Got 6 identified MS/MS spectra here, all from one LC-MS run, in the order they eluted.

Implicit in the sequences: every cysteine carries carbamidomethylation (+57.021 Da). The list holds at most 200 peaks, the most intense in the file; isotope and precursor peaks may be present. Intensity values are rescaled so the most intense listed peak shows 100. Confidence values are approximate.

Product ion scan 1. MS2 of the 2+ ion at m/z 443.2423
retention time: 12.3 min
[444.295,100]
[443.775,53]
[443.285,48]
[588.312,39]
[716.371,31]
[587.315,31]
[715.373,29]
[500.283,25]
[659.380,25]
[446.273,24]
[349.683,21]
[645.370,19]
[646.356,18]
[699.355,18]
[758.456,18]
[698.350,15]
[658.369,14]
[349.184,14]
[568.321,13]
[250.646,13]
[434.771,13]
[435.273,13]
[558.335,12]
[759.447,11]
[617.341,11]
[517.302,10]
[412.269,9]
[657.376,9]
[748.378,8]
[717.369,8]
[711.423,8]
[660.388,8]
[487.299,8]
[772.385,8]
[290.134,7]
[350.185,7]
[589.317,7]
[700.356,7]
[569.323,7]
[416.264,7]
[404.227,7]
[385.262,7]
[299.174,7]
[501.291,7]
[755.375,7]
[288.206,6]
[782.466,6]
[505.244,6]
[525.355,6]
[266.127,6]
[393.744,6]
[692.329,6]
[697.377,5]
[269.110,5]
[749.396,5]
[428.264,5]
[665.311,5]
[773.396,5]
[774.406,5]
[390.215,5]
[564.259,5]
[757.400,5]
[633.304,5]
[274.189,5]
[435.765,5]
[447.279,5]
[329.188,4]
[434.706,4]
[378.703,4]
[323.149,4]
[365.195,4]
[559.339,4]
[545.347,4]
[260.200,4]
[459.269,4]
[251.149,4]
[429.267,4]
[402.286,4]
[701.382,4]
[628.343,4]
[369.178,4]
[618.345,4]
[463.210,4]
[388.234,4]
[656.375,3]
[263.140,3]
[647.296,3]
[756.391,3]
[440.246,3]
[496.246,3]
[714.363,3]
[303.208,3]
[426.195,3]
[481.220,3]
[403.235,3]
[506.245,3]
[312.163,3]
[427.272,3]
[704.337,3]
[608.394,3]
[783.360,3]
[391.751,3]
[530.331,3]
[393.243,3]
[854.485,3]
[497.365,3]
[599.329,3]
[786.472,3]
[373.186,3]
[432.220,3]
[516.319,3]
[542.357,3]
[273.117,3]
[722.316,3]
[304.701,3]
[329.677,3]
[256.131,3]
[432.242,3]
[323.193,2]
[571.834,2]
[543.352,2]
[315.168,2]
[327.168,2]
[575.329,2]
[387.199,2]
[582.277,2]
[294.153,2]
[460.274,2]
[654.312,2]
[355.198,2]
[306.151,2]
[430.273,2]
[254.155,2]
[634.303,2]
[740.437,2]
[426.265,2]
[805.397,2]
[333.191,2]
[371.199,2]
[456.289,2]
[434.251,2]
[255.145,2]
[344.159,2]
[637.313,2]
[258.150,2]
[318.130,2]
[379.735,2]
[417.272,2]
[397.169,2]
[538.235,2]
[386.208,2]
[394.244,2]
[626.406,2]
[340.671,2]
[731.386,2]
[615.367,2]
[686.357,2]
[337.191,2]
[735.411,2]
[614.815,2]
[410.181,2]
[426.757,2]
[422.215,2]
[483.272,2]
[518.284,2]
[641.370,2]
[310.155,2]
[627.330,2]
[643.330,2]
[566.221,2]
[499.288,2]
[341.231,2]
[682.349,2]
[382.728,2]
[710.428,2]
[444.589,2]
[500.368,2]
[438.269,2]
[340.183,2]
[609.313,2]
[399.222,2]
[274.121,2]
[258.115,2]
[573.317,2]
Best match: AVQSPLDR
Assignment confidence: 95%
Ion assignments: 250.646 y4^2 | 251.149 y4^2+i | 273.117 y2-NH3 | 299.174 b3 | 315.168 int(VQS) | 349.184 y6-H2O^2 | 349.683 y6-NH3^2 | 350.185 y6-NH3^2+i | 369.178 b4-NH3 | 386.208 b4 | 403.235 y3 | 500.283 y4 | 501.291 y4+i | 587.315 y5 | 697.377 y6-H2O | 698.350 y6-NH3 | 715.373 y6

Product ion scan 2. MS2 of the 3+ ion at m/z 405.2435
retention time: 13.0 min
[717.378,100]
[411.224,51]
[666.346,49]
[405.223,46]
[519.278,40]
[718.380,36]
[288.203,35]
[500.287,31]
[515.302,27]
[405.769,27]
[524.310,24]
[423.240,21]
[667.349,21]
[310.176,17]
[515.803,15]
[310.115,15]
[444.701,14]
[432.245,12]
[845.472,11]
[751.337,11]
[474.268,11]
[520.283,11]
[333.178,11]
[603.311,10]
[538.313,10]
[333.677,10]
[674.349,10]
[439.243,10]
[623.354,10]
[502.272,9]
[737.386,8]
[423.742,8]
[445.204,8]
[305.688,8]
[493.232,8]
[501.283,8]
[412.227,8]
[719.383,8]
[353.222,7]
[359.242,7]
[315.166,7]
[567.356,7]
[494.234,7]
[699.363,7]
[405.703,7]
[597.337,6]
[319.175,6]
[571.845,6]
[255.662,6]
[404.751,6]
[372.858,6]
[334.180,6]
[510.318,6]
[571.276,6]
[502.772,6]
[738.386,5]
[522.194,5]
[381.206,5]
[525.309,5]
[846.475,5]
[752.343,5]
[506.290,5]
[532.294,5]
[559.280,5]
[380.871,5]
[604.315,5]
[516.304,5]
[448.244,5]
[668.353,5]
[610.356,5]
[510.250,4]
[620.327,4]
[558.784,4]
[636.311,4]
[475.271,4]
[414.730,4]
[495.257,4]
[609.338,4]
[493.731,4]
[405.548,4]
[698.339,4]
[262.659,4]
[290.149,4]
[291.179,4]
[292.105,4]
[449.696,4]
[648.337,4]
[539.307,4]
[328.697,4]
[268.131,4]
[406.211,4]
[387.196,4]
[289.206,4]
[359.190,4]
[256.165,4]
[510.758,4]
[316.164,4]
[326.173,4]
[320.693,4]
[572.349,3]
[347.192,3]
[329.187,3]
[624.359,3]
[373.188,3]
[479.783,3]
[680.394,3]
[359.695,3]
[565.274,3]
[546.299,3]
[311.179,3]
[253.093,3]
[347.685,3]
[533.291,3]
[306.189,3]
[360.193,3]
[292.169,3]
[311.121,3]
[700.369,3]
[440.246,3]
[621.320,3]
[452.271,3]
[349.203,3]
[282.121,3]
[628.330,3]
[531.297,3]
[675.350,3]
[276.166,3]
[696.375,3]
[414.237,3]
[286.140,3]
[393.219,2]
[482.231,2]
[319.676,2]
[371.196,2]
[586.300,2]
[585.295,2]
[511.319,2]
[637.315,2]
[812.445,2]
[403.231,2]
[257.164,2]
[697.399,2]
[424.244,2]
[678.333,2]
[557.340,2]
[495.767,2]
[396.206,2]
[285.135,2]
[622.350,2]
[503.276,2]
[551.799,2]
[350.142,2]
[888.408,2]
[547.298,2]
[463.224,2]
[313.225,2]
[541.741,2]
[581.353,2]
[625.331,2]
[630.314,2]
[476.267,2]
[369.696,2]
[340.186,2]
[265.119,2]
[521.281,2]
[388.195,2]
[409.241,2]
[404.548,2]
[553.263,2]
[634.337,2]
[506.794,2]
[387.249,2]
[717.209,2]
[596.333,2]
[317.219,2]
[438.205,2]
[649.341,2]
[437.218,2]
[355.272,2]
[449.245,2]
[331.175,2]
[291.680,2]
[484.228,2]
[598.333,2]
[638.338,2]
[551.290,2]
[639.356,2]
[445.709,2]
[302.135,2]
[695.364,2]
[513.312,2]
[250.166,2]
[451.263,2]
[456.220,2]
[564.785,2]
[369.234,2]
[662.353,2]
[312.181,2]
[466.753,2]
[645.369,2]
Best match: ALALKPTATEAK
Assignment confidence: 99%
Ion assignments: 302.135 int(ATE) | 313.225 int(ALK) | 329.187 y3-H2O | 347.192 y3 | 359.190 y7^2 | 359.695 y7^2+i | 360.193 y7^2+2i | 371.196 int(PTAT) | 414.237 y8-H2O^2 | 414.730 y8-NH3^2 | 423.240 y8^2 | 423.742 y8^2+i | 424.244 y8^2+2i | 448.244 y4 | 449.245 y4+i | 479.783 y9^2 | 506.290 y10-H2O^2 | 506.794 y10-H2O^2+i | 515.302 y10^2 | 515.803 y10^2+i | 516.304 y10^2+2i | 519.278 y5 | 520.283 y5+i | 521.281 y5+2i | 571.276 int(PTATEA) | 571.845 y11^2 | 572.349 y11^2+i | 620.327 y6 | 699.363 y7-H2O | 700.369 y7-H2O+i | 717.378 y7 | 718.380 y7+i | 719.383 y7+2i | 845.472 y8 | 846.475 y8+i
Probable co-eluting peptide: LNPHDAAGFDR [z=3] - 290.149 y2 | 437.218 y3 | 494.234 y4 | 565.274 y5 | 636.311 y6 | 751.337 y7

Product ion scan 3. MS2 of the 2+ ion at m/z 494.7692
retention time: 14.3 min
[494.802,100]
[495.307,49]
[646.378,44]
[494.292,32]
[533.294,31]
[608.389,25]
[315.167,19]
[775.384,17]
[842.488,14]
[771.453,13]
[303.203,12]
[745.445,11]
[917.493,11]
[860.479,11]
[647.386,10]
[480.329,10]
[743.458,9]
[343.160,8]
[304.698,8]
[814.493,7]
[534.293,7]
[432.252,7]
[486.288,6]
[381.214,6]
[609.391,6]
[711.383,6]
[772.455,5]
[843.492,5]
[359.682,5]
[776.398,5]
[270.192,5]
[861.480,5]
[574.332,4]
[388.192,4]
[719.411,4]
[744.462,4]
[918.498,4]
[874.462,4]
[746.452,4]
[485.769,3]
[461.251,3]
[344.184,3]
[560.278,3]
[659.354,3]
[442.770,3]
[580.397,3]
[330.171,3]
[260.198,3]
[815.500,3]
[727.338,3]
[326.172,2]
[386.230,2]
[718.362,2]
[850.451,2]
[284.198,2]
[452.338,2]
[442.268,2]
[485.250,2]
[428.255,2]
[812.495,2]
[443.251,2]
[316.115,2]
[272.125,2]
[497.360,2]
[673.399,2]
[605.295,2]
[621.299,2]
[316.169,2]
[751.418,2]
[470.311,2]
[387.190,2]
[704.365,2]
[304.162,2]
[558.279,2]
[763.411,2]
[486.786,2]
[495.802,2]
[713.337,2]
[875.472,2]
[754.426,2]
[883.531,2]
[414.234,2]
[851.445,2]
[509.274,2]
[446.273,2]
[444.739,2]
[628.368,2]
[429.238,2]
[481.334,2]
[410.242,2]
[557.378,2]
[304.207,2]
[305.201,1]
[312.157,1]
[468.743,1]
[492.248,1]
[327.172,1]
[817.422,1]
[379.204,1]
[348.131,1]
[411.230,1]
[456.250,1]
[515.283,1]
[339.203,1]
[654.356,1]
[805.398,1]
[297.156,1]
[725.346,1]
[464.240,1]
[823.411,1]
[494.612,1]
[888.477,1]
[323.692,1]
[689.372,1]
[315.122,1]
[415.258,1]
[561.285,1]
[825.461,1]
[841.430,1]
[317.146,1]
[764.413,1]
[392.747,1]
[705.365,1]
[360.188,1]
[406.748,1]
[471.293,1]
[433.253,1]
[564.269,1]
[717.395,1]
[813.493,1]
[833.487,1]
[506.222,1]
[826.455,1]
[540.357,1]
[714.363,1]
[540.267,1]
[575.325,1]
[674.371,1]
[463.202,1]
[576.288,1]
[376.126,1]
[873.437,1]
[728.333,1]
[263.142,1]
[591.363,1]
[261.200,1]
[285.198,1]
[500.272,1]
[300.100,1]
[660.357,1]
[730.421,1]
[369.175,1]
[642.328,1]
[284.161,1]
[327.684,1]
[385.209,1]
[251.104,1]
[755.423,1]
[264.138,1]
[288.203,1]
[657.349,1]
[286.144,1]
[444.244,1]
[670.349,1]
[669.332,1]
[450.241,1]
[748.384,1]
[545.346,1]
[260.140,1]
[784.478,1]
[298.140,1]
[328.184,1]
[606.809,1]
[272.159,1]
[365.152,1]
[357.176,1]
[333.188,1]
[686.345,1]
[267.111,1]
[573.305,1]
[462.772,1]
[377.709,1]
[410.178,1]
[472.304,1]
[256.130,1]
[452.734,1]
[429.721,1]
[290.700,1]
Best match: AGDVITEVGK
Assignment confidence: 99%
Ion assignments: 272.125 int(GDV) | 303.203 y3 | 304.207 y3+i | 315.167 a4 | 316.169 a4+i | 323.692 y6^2 | 326.172 int(ITE-H2O) | 343.160 b4 | 344.184 int(ITE) | 385.209 int(GDVI) | 387.190 int(TEVG) | 414.234 y4-H2O | 429.238 int(DVIT) | 432.252 y4 | 433.253 y4+i | 443.251 int(VITE) | 450.241 y9-H2O^2 | 456.250 b5 | 485.769 prec-H2O^2 | 515.283 y5-H2O | 533.294 y5 | 534.293 y5+i | 628.368 y6-H2O | 646.378 y6 | 647.386 y6+i | 686.345 b7 | 745.445 y7 | 746.452 y7+i | 860.479 y8 | 861.480 y8+i | 917.493 y9 | 918.498 y9+i
Probable co-eluting peptide: RIPIQYAK [z=2] - 270.192 b2 | 381.214 y3 | 480.329 b4 | 509.274 y4 | 608.389 b5 | 719.411 y6 | 771.453 b6 | 842.488 b7

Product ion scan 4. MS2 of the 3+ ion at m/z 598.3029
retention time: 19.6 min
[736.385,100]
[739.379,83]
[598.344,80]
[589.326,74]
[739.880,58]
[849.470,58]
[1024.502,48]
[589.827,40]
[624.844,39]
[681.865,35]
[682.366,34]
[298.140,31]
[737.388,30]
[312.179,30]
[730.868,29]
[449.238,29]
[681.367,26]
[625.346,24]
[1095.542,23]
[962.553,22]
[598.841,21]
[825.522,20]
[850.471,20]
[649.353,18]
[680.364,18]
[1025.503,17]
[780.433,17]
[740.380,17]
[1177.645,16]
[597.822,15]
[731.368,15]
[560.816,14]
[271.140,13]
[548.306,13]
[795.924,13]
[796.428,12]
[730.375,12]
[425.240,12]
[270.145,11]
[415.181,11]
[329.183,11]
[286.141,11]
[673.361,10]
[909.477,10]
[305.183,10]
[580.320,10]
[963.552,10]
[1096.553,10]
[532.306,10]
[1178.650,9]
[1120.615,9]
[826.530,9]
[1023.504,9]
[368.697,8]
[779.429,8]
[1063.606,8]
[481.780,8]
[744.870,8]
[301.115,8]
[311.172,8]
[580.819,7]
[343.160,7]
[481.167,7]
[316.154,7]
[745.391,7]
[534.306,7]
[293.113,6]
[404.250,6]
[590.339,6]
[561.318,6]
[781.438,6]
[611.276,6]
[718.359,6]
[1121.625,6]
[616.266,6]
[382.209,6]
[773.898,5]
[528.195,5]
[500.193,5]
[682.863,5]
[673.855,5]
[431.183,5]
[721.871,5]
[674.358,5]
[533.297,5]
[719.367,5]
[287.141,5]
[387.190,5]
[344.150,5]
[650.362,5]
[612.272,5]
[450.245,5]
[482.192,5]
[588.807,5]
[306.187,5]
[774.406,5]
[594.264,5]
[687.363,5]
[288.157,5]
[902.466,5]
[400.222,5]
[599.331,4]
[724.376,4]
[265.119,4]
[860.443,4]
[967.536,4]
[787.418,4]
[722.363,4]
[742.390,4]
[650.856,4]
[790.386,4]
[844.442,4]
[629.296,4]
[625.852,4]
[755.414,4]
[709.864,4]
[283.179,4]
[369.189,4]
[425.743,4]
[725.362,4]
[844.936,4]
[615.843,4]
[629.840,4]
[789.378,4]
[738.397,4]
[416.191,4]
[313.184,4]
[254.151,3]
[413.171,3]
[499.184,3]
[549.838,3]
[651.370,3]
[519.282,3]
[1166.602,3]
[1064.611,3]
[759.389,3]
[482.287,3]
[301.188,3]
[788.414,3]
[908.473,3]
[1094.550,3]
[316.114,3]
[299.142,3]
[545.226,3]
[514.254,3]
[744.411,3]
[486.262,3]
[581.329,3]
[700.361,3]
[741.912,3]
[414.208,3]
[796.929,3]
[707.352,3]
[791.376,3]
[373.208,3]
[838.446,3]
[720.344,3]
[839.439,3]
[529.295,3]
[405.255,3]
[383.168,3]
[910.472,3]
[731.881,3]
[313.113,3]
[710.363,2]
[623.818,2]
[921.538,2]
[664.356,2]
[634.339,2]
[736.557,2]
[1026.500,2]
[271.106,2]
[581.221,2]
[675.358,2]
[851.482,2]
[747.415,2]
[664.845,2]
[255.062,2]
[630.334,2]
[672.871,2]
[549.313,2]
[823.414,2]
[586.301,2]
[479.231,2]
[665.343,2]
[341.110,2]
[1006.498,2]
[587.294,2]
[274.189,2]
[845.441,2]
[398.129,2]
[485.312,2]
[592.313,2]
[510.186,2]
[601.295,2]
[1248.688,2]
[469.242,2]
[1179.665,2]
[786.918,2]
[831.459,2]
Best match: DSIDNAGGTLISTVHHR
Assignment confidence: 99%
Ion assignments: 288.157 a3 | 298.140 b3-H2O | 299.142 b3-H2O+i | 301.115 int(DNA) | 312.179 y2 | 313.184 y2+i | 316.154 b3 | 329.183 int(GGTL) | 343.160 int(IDN) | 368.697 y6^2 | 413.171 b4-H2O | 425.240 y7^2 | 425.743 y7^2+i | 431.183 b4 | 449.238 y3 | 450.245 y3+i | 481.780 y8^2 | 528.195 b5-NH3 | 532.306 y9^2 | 545.226 b5 | 548.306 y4 | 549.313 y4+i | 560.816 y10^2 | 561.318 y10^2+i | 580.320 y11-H2O^2 | 580.819 y11-H2O^2+i | 589.326 y11^2 | 589.827 y11^2+i | 615.843 y12-H2O^2 | 624.844 y12^2 | 625.346 y12^2+i | 625.852 y12^2+2i | 649.353 y5 | 650.362 y5+i | 651.370 y5+2i | 681.865 y13^2 | 682.366 y13^2+i | 682.863 y13^2+2i | 730.375 y14-H2O^2 | 730.868 y14-NH3^2 | 731.368 y14-NH3^2+i | 736.385 y6 | 737.388 y6+i | 738.397 y6+2i | 739.379 y14^2 | 739.880 y14^2+i | 740.380 y14^2+2i | 786.918 y15-H2O^2 | 795.924 y15^2 | 796.428 y15^2+i | 796.929 y15^2+2i | 831.459 y7-H2O | 839.439 y16^2 | 849.470 y7 | 850.471 y7+i | 851.482 y7+2i | 962.553 y8 | 963.552 y8+i | 1063.606 y9 | 1064.611 y9+i | 1120.615 y10 | 1121.625 y10+i | 1177.645 y11 | 1178.650 y11+i | 1248.688 y12
Probable co-eluting peptide: VADEVFEVTGK [z=2] - 286.141 b3 | 305.183 y3 | 404.250 y4 | 415.181 b4 | 514.254 b5 | 533.297 y5 | 680.364 y6 | 779.429 y7 | 908.473 y8 | 1023.504 y9

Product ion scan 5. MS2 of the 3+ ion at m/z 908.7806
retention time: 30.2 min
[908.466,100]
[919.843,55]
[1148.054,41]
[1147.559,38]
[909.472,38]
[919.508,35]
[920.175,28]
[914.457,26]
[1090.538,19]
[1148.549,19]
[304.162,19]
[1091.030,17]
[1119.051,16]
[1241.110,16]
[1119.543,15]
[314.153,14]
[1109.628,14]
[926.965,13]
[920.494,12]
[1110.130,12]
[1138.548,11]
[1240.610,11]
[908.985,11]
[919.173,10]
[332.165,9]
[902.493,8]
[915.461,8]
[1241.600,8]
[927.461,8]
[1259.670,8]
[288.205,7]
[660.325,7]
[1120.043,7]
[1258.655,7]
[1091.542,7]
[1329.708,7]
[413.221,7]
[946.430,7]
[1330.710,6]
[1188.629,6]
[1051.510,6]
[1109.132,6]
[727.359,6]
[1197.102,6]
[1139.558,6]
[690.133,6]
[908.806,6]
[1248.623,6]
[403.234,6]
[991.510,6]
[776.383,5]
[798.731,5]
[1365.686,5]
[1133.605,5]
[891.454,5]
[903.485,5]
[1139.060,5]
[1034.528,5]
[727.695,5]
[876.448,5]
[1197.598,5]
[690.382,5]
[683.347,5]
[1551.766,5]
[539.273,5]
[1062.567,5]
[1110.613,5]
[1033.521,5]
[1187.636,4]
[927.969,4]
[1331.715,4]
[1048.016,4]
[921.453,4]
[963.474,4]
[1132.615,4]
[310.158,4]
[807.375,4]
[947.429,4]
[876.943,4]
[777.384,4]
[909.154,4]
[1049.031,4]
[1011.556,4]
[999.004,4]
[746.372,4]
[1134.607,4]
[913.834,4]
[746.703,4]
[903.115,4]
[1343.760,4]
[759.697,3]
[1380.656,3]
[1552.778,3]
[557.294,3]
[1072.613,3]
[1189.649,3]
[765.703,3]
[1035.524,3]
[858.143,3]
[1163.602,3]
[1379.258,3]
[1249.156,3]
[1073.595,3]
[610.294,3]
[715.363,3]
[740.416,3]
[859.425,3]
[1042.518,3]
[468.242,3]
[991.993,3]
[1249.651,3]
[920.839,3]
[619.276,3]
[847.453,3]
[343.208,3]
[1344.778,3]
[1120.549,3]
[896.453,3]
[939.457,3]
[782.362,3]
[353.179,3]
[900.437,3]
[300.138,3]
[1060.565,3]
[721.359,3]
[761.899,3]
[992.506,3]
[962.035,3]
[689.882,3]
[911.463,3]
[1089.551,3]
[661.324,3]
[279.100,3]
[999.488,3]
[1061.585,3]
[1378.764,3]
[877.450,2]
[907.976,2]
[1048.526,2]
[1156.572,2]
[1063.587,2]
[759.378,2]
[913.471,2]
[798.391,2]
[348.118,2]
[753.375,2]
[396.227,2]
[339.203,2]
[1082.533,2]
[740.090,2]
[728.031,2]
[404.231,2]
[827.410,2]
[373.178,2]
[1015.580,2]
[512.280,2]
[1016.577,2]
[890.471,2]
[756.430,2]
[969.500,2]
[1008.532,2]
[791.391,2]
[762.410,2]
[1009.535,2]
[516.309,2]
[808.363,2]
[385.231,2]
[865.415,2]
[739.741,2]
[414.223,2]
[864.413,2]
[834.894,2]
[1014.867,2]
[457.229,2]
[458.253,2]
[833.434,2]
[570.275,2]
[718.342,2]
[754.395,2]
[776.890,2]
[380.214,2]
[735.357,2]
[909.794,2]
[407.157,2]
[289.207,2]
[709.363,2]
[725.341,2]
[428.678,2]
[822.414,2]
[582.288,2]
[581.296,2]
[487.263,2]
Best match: LMSVGGPTETSLWNISHPVVEADER
Assignment confidence: 99%
Ion assignments: 304.162 y2 | 314.153 b3-H2O | 332.165 b3 | 413.221 b4-H2O | 414.223 b4-H2O+i | 619.276 y5 | 683.347 y12^2 | 718.342 y6 | 776.383 y13^2 | 776.890 y13^2+i | 827.410 y23^3 | 876.448 y15^2 | 876.943 y15^2+i | 877.450 y15^2+2i | 896.453 y8-H2O | 903.115 prec-NH3^3 | 914.457 y8 | 915.461 y8+i | 926.965 y16^2 | 927.461 y16^2+i | 927.969 y16^2+2i | 1033.521 y9-H2O | 1034.528 y9-H2O+i | 1035.524 y9-H2O+2i | 1051.510 y9 | 1090.538 y19^2 | 1119.051 y20^2 | 1119.543 y20^2+i | 1120.043 y20^2+2i | 1120.549 y20^2+3i | 1138.548 y10 | 1139.558 y10+i | 1147.559 y21^2 | 1148.054 y21^2+i | 1148.549 y21^2+2i | 1197.102 y22^2 | 1197.598 y22^2+i | 1240.610 y23^2 | 1241.110 y23^2+i | 1365.686 y12 | 1551.766 y13 | 1552.778 y13+i
Probable co-eluting peptide: AAETLAADGISAEVIDLR [z=2] - 288.205 y2 | 403.234 y3 | 557.294 b6 | 902.493 y8 | 913.471 b10 | 1015.580 y9 | 1187.636 y11 | 1329.708 y13

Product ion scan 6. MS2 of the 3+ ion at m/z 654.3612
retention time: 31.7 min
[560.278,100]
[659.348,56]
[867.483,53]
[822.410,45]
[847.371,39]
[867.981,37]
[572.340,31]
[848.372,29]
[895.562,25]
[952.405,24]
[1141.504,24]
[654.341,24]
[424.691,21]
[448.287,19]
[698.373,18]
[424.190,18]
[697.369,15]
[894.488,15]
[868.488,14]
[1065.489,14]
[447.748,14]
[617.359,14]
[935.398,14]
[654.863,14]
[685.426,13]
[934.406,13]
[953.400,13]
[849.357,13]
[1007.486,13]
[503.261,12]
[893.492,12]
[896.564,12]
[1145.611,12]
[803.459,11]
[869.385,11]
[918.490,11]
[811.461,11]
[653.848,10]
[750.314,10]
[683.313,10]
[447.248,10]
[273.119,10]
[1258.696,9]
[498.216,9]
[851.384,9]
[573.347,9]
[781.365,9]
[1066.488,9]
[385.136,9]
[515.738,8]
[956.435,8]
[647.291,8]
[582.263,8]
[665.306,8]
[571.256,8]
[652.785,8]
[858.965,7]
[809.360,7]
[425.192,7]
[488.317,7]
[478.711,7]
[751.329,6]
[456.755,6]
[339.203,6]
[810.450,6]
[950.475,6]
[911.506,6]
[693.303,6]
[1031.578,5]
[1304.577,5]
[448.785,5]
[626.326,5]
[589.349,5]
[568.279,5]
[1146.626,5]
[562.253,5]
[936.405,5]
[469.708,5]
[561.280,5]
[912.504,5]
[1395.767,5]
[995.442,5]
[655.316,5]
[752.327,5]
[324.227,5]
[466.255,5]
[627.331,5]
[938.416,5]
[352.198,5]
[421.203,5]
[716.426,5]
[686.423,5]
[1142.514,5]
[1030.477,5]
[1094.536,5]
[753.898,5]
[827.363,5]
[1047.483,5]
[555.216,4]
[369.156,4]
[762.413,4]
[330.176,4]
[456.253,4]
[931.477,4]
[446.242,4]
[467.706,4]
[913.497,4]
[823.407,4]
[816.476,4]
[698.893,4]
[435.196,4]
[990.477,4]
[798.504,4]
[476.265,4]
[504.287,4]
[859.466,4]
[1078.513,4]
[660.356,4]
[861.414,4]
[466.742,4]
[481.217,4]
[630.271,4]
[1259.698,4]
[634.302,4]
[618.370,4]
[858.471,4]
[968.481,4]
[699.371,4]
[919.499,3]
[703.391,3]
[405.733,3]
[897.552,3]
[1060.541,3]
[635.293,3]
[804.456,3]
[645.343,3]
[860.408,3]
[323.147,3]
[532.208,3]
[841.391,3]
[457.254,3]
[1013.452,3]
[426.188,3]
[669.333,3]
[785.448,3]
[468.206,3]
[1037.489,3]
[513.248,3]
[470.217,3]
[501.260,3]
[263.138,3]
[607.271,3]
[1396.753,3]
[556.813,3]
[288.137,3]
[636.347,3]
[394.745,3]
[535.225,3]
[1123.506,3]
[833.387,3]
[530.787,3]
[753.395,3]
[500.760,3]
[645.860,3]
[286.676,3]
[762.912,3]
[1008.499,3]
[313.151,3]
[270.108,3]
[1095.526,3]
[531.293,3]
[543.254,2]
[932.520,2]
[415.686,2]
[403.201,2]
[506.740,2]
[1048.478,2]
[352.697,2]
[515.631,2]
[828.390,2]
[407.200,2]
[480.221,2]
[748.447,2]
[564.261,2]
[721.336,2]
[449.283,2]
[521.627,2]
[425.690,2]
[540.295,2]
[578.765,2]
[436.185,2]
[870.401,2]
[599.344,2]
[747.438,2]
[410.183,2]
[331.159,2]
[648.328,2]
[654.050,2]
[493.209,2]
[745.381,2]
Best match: NLPLQHLNLDSVELTVR
Assignment confidence: 90%
Ion assignments: 352.198 b6^2 | 352.697 b6^2+i | 456.755 b8-H2O^2 | 457.254 b8-H2O^2+i | 488.317 y4 | 599.344 y5-H2O | 617.359 y5 | 698.373 y12^2 | 703.391 b6 | 716.426 y6 | 753.395 y13-H2O^2 | 753.898 y13-NH3^2 | 762.413 y13^2 | 762.912 y13^2+i | 785.448 y7-H2O | 803.459 y7 | 804.456 y7+i | 810.450 y14-NH3^2 | 816.476 b7 | 858.471 y15-H2O^2 | 858.965 y15-NH3^2 | 859.466 y15-NH3^2+i | 867.483 y15^2 | 867.981 y15^2+i | 868.488 y15^2+2i | 918.490 y8 | 919.499 y8+i | 1031.578 y9 | 1145.611 y10 | 1258.696 y11 | 1259.698 y11+i | 1395.767 y12
Probable co-eluting peptide: NAHSATTWSGQYVGGAEAR [z=3] - 323.147 b3 | 481.217 b5 | 560.278 y6 | 582.263 b6 | 659.348 y7 | 683.313 b7 | 822.410 y8 | 869.385 b8 | 1007.486 y10 | 1141.504 b11

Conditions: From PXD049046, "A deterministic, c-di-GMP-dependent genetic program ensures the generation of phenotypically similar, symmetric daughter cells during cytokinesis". Species: Myxococcus xanthus. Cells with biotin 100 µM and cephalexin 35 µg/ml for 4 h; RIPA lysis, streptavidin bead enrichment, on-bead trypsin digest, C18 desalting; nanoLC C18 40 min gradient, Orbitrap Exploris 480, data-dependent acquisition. Recorded for this sample: material: cells; treatment: biotin 100 µM and cephalexin 35 µg/ml; time: 4 h; medium: 1% CTT liquid medium; extract: streptavidin enrichment of biotinylated proteins, on-bead tryptic digest. The sample was digested using trypsin. The fragmentation method was HCD, and the measurements were made on Orbitrap Exploris 480.